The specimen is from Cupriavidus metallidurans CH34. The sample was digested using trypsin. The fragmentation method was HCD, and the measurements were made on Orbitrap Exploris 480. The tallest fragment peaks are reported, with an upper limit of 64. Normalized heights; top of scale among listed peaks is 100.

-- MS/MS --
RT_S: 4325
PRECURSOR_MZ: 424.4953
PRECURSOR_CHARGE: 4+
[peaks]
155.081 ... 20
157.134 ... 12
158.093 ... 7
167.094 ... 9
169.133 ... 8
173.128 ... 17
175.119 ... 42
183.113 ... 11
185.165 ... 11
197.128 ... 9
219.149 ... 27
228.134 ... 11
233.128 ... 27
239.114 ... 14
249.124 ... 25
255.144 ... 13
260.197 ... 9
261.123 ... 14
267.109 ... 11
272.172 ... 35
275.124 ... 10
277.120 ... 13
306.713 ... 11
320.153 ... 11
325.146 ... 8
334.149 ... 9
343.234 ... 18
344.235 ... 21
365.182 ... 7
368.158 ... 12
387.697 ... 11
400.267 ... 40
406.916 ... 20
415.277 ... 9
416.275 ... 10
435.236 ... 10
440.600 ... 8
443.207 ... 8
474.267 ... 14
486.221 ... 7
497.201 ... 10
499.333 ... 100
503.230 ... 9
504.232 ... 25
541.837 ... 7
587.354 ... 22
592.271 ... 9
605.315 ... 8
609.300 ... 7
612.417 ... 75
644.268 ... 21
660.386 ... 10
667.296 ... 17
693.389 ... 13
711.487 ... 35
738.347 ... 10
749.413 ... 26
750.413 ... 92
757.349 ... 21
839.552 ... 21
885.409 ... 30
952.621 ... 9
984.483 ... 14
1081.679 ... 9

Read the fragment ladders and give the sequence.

Charge 4+ and m/z 424.4953 put the neutral mass of the precursor at 1693.952 Da.

In the y series, reading runs from the C-terminus and begins at water plus a proton (19.018):
y1 175.119: +156.101 = R
y2 272.172: +97.053 = P
y3 400.267: +128.095 = K
y4 499.333: +99.066 = V
y5 612.417: +113.084 = L/I
y6 711.487: +99.070 = V
y7 839.552: +128.065 = Q
y8 952.621: +113.069 = L/I
y9 1081.679: +129.058 = E
Last y -> MH+ (whole peptide): 613.28 = an unassigned stretch

Together the steps give [613.28 Da]ELQVLVKPR, with each open stretch written as its mass. Mass does not tell L from I, so L stands for either.

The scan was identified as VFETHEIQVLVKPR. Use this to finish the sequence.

VFETH weighs 613.286, for the gap of 613.28.
Peptide mass: 1693.952 Da (calculated).

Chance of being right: 99%
Peak assignments: y1-17 (158.093), y1 (175.119), a2 (219.149), QV internal (228.134), TH internal (239.114), FE-28 internal (249.124), y2-17 (255.144), HE internal (267.109), y2 (272.172), FE internal (277.120), y5(2+) (306.713), ETH internal (368.158), y3 (400.267), y10(3+) (406.916), y11(3+) (440.600), ETHE internal (497.201), y4 (499.333), y5 (612.417), y11(2+) (660.386), y6 (711.487), y7 (839.552), y8 (952.621), b8 (984.483), y9 (1081.679)